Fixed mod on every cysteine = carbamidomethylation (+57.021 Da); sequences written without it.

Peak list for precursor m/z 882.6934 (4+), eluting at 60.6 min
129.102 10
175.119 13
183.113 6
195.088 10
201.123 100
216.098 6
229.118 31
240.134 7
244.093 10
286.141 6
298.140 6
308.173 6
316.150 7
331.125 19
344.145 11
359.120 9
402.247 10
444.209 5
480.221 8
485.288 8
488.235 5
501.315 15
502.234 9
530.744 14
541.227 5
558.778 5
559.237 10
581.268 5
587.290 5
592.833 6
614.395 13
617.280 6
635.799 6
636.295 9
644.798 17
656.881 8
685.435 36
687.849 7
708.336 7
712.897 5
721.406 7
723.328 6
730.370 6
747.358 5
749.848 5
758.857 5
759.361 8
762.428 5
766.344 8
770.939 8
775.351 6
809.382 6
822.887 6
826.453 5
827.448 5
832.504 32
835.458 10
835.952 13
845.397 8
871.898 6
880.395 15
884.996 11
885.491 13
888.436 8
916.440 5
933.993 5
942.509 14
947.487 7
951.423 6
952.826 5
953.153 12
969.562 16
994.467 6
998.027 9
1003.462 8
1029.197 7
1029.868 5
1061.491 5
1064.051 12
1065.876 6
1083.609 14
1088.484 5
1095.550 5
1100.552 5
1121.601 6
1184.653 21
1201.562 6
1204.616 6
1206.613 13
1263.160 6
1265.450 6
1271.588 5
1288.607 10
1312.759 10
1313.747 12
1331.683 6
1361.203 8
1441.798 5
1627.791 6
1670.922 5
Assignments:
201.123 → a2
685.435 → y6
832.504 → y7
229.118 → b2
1184.653 → y10
331.125 → int SQD
644.798 → b12^2
969.562 → y8
501.315 → y4
880.395 → b16^2
1083.609 → y9
942.509 → y16^2
885.491 → y15^2 M+1
175.119 → y1
614.395 → y5
1206.613 → y21^2
953.153 → y25^3 M+1
1064.051 → y18^2
344.145 → int DID
884.996 → y15^2
1288.607 → b12
1312.759 → y11
559.237 → b5
835.458 → y14^2
244.093 → int QD
195.088 → int HG
402.247 → y3
998.027 → y17-NH3^2
636.295 → b12-NH3^2
502.234 → b9^2
359.120 → int DQD
759.361 → b14^2 M+1
770.939 → y13^2
1003.462 → b9
485.288 → y8^2
656.881 → y11^2
721.406 → y12^2
316.150 → b3
1263.160 → y22^2
592.833 → y10^2
1331.683 → y23^2
994.467 → b18^2
308.173 → int IHG
809.382 → b7
635.799 → b12-H2O^2
822.887 → b15^2
298.140 → b3-H2O
871.898 → b16-NH3^2
286.141 → int LGD
216.098 → int SQ
541.227 → b5-H2O
1100.552 → y29^3
587.290 → b11^2
762.428 → y13-NH3^2
1441.798 → y12
758.857 → b14^2
933.993 → y16-NH3^2
1271.588 → b12-NH3
444.209 → b4
749.848 → b14-H2O^2
558.778 → b10^2
826.453 → y14-H2O^2
712.897 → y12-NH3^2
952.826 → y25^3
Shortlist:
1. DLSQDIHGHLGDIDQDVEVEKTNHFAIVNLR | 99%
Mods: none
Share of listed intensity explained: 75%
Backbone bonds with an ion: 28 of 30
Protein: Fanconi anemia group I protein (FANCI, Q9NVI1)
Position in protein: 1048-1078
Species: Homo sapiens
Observed mass: 3526.744 Da
Residues the ladder does not order: D1-L2, N29-L30

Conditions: The sample was taken from Homo sapiens. Conditions of this sample: clinical group: histologically normal; time: fetal; material: ovary; extract: basic reversed-phase peptide fractionation; method: basic reversed-phase fractionation, LTQ Orbitrap Elite; fraction: 12. The protease here was trypsin. Which fragmentation method? HCD.